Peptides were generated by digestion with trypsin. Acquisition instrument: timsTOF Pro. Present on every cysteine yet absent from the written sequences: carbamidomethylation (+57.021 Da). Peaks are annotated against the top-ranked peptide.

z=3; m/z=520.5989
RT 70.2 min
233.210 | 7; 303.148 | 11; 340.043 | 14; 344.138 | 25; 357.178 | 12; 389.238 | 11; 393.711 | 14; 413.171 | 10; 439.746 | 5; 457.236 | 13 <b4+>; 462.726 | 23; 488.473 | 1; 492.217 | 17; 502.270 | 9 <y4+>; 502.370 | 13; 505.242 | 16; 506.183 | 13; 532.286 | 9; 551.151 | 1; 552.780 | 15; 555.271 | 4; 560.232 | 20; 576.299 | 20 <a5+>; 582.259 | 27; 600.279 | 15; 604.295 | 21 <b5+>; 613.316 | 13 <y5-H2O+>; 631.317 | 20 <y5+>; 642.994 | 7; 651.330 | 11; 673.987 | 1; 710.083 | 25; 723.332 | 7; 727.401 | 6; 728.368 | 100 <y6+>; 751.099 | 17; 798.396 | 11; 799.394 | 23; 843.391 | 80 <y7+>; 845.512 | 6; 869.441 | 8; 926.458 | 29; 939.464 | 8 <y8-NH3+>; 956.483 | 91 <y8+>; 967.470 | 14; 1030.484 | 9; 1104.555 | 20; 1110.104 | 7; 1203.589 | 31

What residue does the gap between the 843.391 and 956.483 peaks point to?
The separation is 113.092, consistent with leucine or isoleucine (L/I) at residue mass 113.084.

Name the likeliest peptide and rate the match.
IDDLFIDPEAFHK
Assignment confidence: 0.99
Other possibilities: none found